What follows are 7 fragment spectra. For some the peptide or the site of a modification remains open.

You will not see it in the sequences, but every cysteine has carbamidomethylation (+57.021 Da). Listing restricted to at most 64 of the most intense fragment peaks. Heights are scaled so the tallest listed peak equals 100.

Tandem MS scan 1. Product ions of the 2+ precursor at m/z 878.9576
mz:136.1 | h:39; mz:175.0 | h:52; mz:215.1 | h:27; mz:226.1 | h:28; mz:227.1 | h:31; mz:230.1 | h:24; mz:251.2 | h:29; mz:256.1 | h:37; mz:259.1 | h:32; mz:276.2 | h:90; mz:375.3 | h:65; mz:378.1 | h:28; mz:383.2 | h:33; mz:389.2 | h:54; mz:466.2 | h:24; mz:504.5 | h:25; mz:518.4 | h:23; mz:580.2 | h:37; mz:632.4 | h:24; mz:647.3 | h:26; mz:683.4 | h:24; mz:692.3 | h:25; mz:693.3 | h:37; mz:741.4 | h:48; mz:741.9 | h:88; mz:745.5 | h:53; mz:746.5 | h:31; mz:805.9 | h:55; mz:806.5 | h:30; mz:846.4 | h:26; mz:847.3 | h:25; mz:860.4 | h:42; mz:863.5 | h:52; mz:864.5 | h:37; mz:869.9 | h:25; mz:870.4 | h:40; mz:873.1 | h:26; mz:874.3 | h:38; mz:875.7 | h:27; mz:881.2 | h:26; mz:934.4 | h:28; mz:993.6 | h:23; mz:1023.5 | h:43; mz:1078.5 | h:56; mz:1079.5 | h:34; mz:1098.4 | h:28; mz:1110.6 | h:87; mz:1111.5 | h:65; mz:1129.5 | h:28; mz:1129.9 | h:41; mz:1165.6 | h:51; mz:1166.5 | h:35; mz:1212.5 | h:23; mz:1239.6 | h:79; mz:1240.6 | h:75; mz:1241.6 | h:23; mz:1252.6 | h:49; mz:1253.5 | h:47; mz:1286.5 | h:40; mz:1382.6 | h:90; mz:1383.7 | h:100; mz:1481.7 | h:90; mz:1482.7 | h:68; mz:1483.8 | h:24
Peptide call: FKVE[Methyl]ESYDLKDTLR
P(correct): 80%
Other candidates: FKVEE[Methyl]SYDLKDTLR (prob. 10%)
Ions assigned for the leading candidate:
- y1, 175.0
- y3, 389.2
- y5, 632.4
- y6, 745.5
- y7, 860.4
- y8, 1023.5
- y9, 1110.6
- y10, 1239.6
- y11, 1382.6
- y11++, 692.3
- y12, 1481.7
- y12++, 741.4
- b2, 276.2
- b3, 375.3
- b4, 518.4
- b5, 647.3
- b2-NH3, 259.1
- parent-H2O++, 869.9
- Imm-Y, 136.1
- y6 isotope, 746.5
- y9 isotope, 1111.5
- y10 isotope, 1240.6
- y12 isotope, 1482.7

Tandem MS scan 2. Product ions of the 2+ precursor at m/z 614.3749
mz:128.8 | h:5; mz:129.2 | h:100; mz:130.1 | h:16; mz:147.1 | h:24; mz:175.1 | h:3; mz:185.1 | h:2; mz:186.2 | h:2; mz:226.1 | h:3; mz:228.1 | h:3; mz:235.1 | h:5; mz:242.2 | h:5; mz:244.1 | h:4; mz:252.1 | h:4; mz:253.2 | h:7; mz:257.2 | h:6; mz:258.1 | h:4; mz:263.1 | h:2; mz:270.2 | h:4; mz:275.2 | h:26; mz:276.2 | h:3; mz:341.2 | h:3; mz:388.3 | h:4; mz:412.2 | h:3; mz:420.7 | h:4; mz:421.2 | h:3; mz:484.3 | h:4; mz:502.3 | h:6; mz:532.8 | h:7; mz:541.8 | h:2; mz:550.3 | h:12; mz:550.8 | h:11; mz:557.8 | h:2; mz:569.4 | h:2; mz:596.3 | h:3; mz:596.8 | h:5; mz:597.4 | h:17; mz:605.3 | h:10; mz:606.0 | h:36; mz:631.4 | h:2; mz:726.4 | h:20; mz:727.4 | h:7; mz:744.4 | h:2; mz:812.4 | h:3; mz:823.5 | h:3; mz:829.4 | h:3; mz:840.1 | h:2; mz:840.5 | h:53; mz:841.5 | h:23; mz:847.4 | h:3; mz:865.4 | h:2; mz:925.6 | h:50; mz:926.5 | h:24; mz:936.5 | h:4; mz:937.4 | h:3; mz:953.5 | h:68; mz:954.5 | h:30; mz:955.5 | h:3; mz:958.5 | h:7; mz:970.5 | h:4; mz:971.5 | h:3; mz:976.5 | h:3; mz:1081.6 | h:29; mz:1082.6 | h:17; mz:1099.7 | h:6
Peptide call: LRAE[Methyl]IENIKK
P(correct): 90%
Ions assigned:
- y1, 147.1
- y2, 275.2
- y3, 388.3
- y4, 502.3
- y5, 631.4
- y8, 958.5
- b2, 270.2
- b3, 341.2
- b5, 597.4
- b6, 726.4
- b7, 840.5
- b8, 953.5
- b9, 1081.6
- y1-H2O, 129.2
- y2-H2O, 257.2
- b2-H2O, 252.1
- b2-NH3, 253.2
- b7-NH3, 823.5
- b8-NH3, 936.5
- a2, 242.2
- a5, 569.4
- a8, 925.6
- parent-H2O++, 605.3
- b7 isotope, 841.5
- b8-NH3 isotope, 937.4
- b8 isotope, 954.5
- b9 isotope, 1082.6

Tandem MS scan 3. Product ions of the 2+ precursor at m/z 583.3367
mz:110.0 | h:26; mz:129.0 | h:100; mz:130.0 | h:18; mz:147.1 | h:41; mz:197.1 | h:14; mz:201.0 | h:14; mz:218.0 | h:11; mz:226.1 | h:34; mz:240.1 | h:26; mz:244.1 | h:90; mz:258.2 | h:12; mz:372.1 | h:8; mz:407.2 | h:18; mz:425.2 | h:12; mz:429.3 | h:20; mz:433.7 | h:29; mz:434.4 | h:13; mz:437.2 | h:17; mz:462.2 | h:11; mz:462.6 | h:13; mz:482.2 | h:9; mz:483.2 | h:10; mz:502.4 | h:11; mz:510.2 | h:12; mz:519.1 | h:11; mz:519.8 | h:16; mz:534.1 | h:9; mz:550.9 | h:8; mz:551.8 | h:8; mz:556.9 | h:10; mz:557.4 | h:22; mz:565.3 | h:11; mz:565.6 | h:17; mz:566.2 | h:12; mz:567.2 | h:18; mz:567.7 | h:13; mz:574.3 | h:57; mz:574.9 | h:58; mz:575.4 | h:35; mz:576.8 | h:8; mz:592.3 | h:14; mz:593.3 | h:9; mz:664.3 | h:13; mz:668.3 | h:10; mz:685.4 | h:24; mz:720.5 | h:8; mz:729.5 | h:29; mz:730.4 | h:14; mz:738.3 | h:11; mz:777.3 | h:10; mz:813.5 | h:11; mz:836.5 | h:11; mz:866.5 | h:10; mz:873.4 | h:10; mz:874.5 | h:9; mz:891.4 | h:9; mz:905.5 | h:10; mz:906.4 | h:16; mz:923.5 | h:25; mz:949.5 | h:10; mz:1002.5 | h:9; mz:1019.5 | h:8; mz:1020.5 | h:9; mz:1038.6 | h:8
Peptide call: E[Methyl]GVHGGLINKK
P(correct): 90%
Ions assigned:
- y1, 147.1
- y4, 502.4
- y7, 729.5
- y8, 866.5
- y8++, 433.7
- b2, 201.0
- b4, 437.2
- b7, 664.3
- b8, 777.3
- b9, 891.4
- b10, 1019.5
- y1-H2O, 129.0
- y2-NH3, 258.2
- b9-H2O, 873.4
- b10-NH3, 1002.5
- parent-H2O++, 574.3
- Imm-H, 110.0
- y7 isotope, 730.4

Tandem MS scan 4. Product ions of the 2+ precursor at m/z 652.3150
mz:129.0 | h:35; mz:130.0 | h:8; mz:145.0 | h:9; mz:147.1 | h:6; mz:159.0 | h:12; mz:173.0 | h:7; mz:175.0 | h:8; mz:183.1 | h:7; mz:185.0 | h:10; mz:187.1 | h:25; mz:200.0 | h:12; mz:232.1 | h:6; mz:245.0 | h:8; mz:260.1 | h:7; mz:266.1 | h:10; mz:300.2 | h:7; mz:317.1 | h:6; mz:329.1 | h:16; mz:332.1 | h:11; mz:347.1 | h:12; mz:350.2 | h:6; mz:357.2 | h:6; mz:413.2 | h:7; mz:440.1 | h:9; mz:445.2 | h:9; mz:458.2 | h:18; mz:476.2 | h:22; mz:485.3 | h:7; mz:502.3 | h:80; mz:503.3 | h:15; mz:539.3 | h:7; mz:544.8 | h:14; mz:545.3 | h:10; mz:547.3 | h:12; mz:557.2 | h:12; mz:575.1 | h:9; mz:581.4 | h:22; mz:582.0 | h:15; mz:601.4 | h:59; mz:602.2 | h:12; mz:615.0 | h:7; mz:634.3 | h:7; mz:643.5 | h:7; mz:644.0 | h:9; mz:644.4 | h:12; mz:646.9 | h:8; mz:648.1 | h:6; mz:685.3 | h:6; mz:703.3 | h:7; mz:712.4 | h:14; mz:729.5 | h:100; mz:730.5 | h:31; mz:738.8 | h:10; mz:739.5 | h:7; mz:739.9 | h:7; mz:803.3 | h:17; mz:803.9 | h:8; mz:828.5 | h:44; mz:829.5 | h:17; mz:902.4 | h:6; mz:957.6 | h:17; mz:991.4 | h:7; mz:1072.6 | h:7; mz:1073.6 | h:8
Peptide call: SGSDEVQVGQQR[Methyl]
P(correct): 75%
Ions assigned:
- y2, 317.1
- y3, 445.2
- y4, 502.3
- y5, 601.4
- y6, 729.5
- y7, 828.5
- y8, 957.6
- y9, 1072.6
- b2, 145.0
- b3, 232.1
- b4, 347.1
- b5, 476.2
- b6, 575.1
- b7, 703.3
- y2-NH3, 300.2
- y4-NH3, 485.3
- y6-NH3, 712.4
- b4-H2O, 329.1
- b5-H2O, 458.2
- b6-H2O, 557.2
- b7-H2O, 685.3
- a6, 547.3
- parent-H2O++, 643.5
- y4 isotope, 503.3
- y5 isotope, 602.2
- y6 isotope, 730.5
- y7 isotope, 829.5

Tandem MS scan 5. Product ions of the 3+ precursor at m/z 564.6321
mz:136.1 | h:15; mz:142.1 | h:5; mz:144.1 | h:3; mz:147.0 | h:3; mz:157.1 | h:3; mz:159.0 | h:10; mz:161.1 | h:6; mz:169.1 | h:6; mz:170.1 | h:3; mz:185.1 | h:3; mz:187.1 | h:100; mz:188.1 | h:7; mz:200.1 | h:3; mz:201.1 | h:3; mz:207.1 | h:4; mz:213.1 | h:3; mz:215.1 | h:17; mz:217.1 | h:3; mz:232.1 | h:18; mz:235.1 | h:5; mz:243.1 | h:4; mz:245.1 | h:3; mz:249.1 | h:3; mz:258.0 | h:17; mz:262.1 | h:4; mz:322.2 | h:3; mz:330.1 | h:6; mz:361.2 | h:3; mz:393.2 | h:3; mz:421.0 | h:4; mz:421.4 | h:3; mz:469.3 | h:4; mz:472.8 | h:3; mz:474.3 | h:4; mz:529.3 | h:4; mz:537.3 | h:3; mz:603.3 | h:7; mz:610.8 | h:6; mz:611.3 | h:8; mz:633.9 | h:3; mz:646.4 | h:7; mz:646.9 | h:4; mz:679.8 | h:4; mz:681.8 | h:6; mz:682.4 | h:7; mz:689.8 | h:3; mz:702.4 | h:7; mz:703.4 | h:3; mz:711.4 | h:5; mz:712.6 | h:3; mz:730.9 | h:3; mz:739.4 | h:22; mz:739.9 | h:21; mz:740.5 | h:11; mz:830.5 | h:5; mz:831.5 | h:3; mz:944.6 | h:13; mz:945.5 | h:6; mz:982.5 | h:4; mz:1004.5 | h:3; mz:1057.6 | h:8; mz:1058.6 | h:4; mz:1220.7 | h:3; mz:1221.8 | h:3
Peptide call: DVDAAYLNKVELEAK[Methyl]
P(correct): 60%
Other candidates: DVDAAYLNKVELE[Methyl]AK (prob. 20%)
Ions assigned for the leading candidate:
- y1, 161.1
- y2, 232.1
- y3, 361.2
- y4, 474.3
- y5, 603.3
- y6, 702.4
- y7, 830.5
- y8, 944.6
- y8++, 472.8
- y9, 1057.6
- y9++, 529.3
- y10, 1220.7
- y10++, 611.3
- y11++, 646.4
- y12++, 681.8
- y13++, 739.4
- b2, 215.1
- b3, 330.1
- y1-NH3, 144.1
- a2, 187.1
- Imm-Y, 136.1
- y6 isotope, 703.4
- y7 isotope, 831.5
- y8 isotope, 945.5
- y9 isotope, 1058.6

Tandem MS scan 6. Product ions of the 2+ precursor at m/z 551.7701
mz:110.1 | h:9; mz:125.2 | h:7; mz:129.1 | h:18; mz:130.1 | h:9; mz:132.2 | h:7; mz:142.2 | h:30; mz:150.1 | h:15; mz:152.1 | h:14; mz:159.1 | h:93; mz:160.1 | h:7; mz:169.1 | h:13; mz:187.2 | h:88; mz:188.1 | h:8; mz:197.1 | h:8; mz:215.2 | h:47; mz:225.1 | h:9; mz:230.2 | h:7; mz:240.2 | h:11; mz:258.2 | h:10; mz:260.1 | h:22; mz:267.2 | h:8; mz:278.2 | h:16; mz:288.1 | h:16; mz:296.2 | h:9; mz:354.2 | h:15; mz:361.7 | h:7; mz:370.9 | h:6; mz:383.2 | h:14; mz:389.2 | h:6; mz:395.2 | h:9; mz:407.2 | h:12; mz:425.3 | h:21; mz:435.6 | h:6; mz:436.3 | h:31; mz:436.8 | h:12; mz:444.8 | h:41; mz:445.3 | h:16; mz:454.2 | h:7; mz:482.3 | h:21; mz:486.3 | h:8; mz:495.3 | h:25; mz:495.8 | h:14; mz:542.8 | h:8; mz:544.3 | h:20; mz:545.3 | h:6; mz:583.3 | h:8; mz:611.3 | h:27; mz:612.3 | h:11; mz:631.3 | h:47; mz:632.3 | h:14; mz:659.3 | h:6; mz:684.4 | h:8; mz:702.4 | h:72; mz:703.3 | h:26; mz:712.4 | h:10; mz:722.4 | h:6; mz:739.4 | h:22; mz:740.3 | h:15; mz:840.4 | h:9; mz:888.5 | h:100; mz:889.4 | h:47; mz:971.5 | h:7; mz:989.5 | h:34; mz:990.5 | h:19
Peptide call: LTWASHEKM
P(correct): 99%
Specificity: one end was not made by the enzyme
Ions assigned:
- y1, 150.1
- y2, 278.2
- y3, 407.2
- y4, 544.3
- y5, 631.3
- y6, 702.4
- y7, 888.5
- y7++, 444.8
- y8, 989.5
- y8++, 495.3
- b2, 215.2
- y1-H2O, 132.2
- y2-H2O, 260.1
- y3-H2O, 389.2
- y6-H2O, 684.4
- y8-H2O, 971.5
- y8-H2O++, 486.3
- b2-H2O, 197.1
- b3-H2O, 383.2
- b4-H2O, 454.2
- a2, 187.2
- parent-H2O++, 542.8
- Imm-H, 110.1
- Imm-W, 159.1
- y4 isotope, 545.3
- y5 isotope, 632.3
- y6 isotope, 703.3
- y7 isotope, 889.4
- y8 isotope, 990.5

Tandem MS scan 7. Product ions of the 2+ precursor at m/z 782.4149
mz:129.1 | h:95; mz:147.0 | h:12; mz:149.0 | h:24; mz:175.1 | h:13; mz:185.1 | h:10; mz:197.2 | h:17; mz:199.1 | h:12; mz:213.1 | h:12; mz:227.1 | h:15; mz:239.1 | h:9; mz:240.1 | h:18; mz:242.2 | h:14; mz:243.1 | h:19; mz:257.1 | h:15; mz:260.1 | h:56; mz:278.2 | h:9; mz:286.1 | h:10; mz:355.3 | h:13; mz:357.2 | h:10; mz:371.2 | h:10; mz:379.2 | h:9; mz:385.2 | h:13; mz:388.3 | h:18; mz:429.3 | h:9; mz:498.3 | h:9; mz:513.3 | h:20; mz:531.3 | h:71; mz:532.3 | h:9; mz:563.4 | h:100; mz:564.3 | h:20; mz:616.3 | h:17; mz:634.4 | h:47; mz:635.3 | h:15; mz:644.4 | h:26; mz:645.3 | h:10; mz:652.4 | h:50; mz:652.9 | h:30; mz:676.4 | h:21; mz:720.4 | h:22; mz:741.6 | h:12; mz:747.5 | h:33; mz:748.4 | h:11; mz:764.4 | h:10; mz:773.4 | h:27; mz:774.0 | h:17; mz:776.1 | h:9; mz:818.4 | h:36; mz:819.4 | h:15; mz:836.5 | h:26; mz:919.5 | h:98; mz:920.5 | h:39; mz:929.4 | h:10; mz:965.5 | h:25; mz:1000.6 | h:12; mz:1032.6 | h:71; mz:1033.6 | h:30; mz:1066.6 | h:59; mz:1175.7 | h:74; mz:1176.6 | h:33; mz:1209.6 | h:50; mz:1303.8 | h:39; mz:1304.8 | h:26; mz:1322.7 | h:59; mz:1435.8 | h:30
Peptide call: QLLAHGHYASPEIK
P(correct): 75%
Ions assigned:
- y1, 147.0
- y2, 260.1
- y6, 644.4
- y11, 1209.6
- y12, 1322.7
- y13, 1435.8
- b2, 242.2
- b3, 355.3
- b5, 563.4
- b7++, 379.2
- b11, 1175.7
- y1-H2O, 129.1
- y2-NH3, 243.1
- y3-H2O, 371.2
- b12++ or y12-H2O++, 652.9
- parent-H2O++, 773.4
- b5 isotope, 564.3
- y6 isotope, 645.3
- b11 isotope, 1176.6

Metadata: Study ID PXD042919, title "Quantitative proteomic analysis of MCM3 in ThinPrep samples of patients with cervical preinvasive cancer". The biological source of the sample is Homo sapiens. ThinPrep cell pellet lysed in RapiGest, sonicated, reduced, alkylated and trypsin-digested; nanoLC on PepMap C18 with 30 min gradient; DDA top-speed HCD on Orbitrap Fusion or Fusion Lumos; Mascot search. Protease used: trypsin. Fragment m/z values are accurate only to about 0.5.